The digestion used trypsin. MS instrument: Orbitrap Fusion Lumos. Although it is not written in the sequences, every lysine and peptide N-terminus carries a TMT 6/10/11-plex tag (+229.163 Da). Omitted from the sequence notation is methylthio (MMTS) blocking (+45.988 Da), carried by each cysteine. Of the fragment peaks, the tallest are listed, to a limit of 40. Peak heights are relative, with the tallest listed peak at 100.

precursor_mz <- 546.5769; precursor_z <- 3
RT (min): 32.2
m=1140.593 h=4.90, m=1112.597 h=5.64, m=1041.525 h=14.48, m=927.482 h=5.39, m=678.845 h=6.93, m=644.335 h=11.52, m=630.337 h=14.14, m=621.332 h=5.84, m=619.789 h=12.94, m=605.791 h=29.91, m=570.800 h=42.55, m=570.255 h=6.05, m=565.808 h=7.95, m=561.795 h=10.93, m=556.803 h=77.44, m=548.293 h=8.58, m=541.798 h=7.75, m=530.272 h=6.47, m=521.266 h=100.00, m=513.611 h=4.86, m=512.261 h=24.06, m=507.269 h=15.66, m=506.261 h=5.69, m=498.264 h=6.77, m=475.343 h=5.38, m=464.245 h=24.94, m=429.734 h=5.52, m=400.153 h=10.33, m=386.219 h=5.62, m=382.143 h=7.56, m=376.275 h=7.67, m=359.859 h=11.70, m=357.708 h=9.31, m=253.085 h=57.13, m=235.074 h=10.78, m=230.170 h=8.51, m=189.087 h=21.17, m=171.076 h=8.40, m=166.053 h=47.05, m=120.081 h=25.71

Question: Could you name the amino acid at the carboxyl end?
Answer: Methionine, M.

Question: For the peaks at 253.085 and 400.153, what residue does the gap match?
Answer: Measured gap 147.068 versus residue mass 147.068: a match to phenylalanine (F).

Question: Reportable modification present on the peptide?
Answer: Modified: yes (phosphorylation on S8 and oxidation on M13).

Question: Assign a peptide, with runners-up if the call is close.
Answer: RAGAEGSS(+79.97)NVFSM(+15.99)
ID confidence: 85%
Next best: RAGAEGS(+79.97)SNVFSM(+15.99) 15%

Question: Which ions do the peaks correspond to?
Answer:
  120.081 Imm-F
  166.053 y1
  189.087 y2-CH4SO
  230.170 tag ion
  235.074 y2-H2O
  253.085 y2
  357.708 b5²⁺
  382.143 y3-H2O
  386.219 b6²⁺
  400.153 y3
  429.734 b7²⁺
  464.245 b8-H3PO4²⁺
  521.266 b9-H3PO4²⁺
  570.255 b9²⁺
  570.800 b10-H3PO4²⁺
  619.789 b10²⁺
  644.335 b11-H3PO4²⁺
  927.482 b8-H3PO4
  1041.525 b9-H3PO4
  1140.593 b10-H3PO4

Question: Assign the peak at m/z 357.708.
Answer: The ion at m/z 357.708 is b5²⁺, corresponding to the first 5 residues (RAGAE), charge 2+.

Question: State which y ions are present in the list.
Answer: y1, y2 and y3.

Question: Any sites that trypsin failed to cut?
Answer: 1, C-terminal to R1.

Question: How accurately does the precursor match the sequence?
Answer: Expected m/z 546.5779; deviation -1.9 ppm.